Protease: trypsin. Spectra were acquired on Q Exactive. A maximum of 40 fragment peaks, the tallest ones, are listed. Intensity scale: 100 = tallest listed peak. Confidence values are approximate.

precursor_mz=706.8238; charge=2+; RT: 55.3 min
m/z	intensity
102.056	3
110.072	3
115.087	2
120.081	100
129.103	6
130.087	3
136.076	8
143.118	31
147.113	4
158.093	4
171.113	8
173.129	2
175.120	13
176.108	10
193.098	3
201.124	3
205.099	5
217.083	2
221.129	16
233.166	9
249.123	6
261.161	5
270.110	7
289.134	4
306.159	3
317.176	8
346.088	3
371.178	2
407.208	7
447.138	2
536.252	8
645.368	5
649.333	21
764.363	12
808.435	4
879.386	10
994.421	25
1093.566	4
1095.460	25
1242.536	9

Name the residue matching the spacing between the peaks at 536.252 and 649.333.
Observed difference: 113.081. Matching residue: leucine or isoleucine (L/I). Residue mass: 113.084.

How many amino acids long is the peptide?
Residues: 12.

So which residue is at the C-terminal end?
Residue: arginine (R).

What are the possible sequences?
{"GIFTDDDIETMR": 0.99}

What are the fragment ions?
175.120 y1 | 306.159 y2 | 407.208 y3 | 536.252 y4 | 649.333 y5 | 764.363 y6 | 879.386 y7 | 994.421 y8 | 1095.460 y9 | 1242.536 y10 | 171.113 b2 | 158.093 y1-NH3 | 289.134 y2-NH3 | 143.118 a2 | 217.083 int. TD | 221.129 int. FT-CO | 233.166 int. IF-CO | 249.123 int. FT | 261.161 int. IF | 346.088 int. DDD | 447.138 int. TDDD | 102.056 E immonium | 120.081 F immonium

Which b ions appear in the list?
b2.

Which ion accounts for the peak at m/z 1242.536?
Ion: y10. m/z: 1242.536. Corresponds to the last 10 residues (FTDDDIETMR), charge 1+.